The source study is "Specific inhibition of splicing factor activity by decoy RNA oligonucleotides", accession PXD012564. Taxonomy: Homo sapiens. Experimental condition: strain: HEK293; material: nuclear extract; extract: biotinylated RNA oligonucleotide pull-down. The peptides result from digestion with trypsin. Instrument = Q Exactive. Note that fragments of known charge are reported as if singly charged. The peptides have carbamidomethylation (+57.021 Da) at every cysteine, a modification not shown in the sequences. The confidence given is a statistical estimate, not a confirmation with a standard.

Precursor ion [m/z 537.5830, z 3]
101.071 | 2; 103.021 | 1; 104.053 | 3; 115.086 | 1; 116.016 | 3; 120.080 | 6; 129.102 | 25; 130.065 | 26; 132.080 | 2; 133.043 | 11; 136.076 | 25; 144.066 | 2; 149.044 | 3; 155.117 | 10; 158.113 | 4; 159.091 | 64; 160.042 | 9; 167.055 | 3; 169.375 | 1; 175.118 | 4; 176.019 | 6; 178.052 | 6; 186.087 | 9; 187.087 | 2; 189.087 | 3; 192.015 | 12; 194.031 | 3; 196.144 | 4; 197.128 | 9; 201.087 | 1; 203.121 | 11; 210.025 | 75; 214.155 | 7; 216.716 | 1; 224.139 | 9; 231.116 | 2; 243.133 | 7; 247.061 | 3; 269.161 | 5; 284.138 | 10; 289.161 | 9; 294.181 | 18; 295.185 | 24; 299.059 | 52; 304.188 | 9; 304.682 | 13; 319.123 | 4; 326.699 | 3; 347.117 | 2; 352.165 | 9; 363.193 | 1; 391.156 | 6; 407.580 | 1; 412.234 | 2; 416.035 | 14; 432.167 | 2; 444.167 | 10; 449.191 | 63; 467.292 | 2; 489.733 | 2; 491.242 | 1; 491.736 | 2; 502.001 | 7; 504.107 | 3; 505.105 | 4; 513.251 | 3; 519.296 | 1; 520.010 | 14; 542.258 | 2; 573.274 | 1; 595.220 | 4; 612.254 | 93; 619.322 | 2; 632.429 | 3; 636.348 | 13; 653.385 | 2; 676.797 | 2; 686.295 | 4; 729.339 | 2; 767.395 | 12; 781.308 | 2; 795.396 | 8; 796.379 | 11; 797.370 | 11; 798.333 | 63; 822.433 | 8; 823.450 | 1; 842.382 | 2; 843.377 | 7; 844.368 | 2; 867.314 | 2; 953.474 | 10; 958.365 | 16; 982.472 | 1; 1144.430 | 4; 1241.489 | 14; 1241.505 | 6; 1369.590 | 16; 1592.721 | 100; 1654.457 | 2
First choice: QLKPWCWYCNR
Est. probability: 99%
Next best: nothing close
Modified residues: only the fixed ones | Matched intensity: 41% | Source protein: BUB3-interacting and GLEBS motif-containing protein ZNF207 (ZNF207, O43670) | Location: 8-18 | Organism: Homo sapiens | Precursor neutral mass: 1609.727 Da | Residues whose order the peaks leave open: Q1-L2
Explained peaks:
a1: 101.07
imm(C(cam)): 133.04
imm(Y): 136.08
imm(W): 159.09
y1: 175.12
a2: 214.16
b2-H2O: 224.14
y2: 289.16
y5-NH3++: 391.16
KPW internal: 412.23
y3-NH3: 432.17
PWC internal: 444.17
y3: 449.19
b4: 467.29
b7-H2O++: 491.24
b7-NH3++: 491.74
y4: 612.25
b5-NH3: 636.35
y5-NH3: 781.31
b6-H2O: 795.40
b6-NH3: 796.38
y5: 798.33
y6: 958.37
y8: 1241.51
y9: 1369.59